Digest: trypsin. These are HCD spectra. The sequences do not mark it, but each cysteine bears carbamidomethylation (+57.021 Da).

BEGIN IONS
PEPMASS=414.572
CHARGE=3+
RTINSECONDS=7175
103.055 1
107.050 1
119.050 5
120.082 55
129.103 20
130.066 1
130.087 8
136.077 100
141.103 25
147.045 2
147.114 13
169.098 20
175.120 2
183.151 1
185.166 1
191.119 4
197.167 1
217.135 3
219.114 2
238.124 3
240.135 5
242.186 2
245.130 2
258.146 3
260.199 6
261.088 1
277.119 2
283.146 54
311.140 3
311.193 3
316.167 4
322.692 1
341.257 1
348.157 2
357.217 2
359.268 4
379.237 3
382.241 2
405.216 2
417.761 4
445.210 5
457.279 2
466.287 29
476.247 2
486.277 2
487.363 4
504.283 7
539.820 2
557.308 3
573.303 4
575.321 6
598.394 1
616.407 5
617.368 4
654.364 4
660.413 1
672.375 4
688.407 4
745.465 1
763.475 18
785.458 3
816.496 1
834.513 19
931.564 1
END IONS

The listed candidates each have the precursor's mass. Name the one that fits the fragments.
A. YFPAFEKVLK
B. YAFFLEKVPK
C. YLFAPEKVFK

Candidate A.

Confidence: 0.99
Peaks accounted for: y1+ = 147.11, y2+ = 260.20, y3+ = 359.27, y4+ = 487.36, y5+ = 616.41, y6+ = 763.48, y6++ = 382.24, y7+ = 834.51, y7++ = 417.76, y8+ = 931.56, y8++ = 466.29, y8+++ = 311.19, y9++ = 539.82, b2+ = 311.14, y1-H2O+ = 129.10, y1-NH3+ = 130.09, y2-H2O+ = 242.19, y3-H2O+ = 341.26, y5-H2O+ = 598.39, y6-H2O+ = 745.47, y7-H2O+ = 816.50, y8-H2O++ = 457.28, a2+ = 283.15, int. PA-CO = 141.10, int. PA = 169.10, int. AF-CO = 191.12, int. FP-CO = 217.14, int. AF = 219.11, int. EK-H2O = 240.14, int. FP = 245.13, int. EK = 258.15, int. FE = 277.12, int. FPA = 316.17, int. AFE = 348.16, int. EKV = 357.22, int. FEK = 405.22, int. PAFE = 445.21, int. FEKV = 504.28, int. PAFEK = 573.30, int. PAFEKV = 672.38, imm(F) = 120.08, imm(Y) = 136.08